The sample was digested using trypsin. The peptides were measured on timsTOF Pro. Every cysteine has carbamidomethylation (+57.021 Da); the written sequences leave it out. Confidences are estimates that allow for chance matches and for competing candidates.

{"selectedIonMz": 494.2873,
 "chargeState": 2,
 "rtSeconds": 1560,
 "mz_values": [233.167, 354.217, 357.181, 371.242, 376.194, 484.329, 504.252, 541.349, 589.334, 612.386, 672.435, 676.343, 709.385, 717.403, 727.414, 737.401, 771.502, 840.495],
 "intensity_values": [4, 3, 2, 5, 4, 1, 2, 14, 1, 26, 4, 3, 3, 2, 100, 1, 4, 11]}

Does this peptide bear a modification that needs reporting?
Modifications to report: none.

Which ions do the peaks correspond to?
y3 +PVR	371.242
y4 +I	484.329
y5 +G	541.349
y6 +A	612.386
y7 +D	727.414
y8 +I	840.495
b3 +FID	376.194
b5 +AG	504.252
y3-NH3	354.217
a2	233.167
int(IDAG)	357.181

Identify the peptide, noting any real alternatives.
FIDAGIPVR 0.99

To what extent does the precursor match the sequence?
Calc. m/z 494.2847, error +5.2 ppm.

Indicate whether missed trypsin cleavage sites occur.
No missed cleavages.